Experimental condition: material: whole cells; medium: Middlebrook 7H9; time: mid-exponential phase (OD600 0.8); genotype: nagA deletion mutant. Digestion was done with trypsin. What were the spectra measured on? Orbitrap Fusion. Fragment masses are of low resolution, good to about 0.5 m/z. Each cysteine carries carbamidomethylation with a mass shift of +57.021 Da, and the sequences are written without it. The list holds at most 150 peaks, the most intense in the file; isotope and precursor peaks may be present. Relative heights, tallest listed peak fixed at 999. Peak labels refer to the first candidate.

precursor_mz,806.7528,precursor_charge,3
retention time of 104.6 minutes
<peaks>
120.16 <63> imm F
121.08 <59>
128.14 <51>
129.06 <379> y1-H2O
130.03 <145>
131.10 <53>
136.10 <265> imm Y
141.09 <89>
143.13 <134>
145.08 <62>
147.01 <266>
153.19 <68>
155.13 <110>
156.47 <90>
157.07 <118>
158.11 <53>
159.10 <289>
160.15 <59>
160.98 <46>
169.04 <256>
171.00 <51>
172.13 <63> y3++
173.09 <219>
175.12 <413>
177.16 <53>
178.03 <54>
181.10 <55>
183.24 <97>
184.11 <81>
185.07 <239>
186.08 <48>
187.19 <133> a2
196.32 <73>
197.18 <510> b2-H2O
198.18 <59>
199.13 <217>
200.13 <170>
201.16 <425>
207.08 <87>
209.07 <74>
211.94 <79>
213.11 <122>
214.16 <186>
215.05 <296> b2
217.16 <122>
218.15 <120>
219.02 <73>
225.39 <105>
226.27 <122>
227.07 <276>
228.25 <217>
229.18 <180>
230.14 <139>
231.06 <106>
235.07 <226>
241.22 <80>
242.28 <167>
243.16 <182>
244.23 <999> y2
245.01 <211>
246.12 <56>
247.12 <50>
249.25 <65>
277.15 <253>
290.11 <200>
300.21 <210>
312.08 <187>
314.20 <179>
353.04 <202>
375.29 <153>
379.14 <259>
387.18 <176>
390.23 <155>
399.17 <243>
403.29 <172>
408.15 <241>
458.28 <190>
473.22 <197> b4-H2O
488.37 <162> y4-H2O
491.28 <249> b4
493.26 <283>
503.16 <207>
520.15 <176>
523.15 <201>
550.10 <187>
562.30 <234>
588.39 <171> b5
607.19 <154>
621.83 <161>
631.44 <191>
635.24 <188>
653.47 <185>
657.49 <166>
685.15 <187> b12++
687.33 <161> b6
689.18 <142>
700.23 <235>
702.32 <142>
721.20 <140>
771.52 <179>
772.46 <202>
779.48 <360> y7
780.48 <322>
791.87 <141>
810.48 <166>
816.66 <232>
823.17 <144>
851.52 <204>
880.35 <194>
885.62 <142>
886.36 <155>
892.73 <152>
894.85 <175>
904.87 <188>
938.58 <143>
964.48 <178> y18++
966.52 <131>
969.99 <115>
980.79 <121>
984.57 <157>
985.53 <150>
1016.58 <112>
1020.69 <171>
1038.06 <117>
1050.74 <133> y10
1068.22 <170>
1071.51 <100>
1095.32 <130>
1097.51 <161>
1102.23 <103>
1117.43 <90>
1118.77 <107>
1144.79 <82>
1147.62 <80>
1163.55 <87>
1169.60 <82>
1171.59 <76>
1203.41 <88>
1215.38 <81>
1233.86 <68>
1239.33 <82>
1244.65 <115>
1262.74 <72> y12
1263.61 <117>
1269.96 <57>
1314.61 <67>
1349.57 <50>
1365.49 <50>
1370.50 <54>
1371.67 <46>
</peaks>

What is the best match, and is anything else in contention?
1. VDFEPVILQDPDSALTATYVPK, probability 99%